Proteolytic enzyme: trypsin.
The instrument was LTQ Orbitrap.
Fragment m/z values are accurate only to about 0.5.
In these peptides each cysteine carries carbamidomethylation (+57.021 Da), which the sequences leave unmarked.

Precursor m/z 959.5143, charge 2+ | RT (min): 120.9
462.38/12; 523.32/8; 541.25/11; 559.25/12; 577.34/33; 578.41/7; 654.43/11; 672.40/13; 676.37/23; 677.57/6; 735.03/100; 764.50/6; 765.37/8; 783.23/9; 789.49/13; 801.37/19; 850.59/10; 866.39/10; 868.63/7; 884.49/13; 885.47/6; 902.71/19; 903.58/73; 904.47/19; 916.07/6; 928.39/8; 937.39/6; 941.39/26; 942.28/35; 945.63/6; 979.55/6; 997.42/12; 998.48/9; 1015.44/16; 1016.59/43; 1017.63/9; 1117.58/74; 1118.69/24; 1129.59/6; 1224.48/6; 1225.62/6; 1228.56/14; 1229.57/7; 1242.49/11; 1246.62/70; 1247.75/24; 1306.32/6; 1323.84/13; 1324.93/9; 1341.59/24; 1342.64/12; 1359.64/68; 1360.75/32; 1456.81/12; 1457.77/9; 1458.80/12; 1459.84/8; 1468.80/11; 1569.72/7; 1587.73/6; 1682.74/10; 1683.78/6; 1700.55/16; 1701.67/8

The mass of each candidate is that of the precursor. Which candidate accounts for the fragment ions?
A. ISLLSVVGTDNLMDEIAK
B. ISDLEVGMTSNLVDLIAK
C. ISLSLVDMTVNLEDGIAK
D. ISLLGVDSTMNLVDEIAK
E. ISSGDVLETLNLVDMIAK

Choice E (ISSGDVLETLNLVDMIAK). A count of matched b and y ions gives 4 for A, 7 for B, 3 for C, 5 for D and 21 for E.

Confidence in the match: almost certain
Assignments:
* 462.38 = y4+
* 541.25 = b6-H2O+
* 559.25 = b6+
* 577.34 = y5+
* 578.41 = y5+ isotope
* 654.43 = b7-H2O+
* 672.40 = b7+
* 676.37 = y6+
* 677.57 = y6+ isotope
* 783.23 = b8-H2O+
* 789.49 = y7+
* 801.37 = b8+
* 850.59 = y16-H2O++
* 884.49 = b9-H2O+
* 903.58 = y8+
* 904.47 = y8+ isotope
* 997.42 = b10-H2O+
* 998.48 = b10-H2O+ isotope
* 1015.44 = b10+
* 1016.59 = y9+
* 1017.63 = y9+ isotope
* 1117.58 = y10+
* 1118.69 = y10+ isotope
* 1129.59 = b11+
* 1224.48 = b12-H2O+
* 1228.56 = y11-H2O+
* 1242.49 = b12+
* 1246.62 = y11+
* 1247.75 = y11+ isotope
* 1323.84 = b13-H2O+
* 1324.93 = b13-H2O+ isotope
* 1341.59 = b13+
* 1342.64 = b13+ isotope
* 1359.64 = y12+
* 1360.75 = y12+ isotope
* 1456.81 = b14+
* 1457.77 = b14+ isotope
* 1458.80 = y13+
* 1459.84 = y13+ isotope
* 1569.72 = b15-H2O+
* 1587.73 = b15+
* 1682.74 = b16-H2O+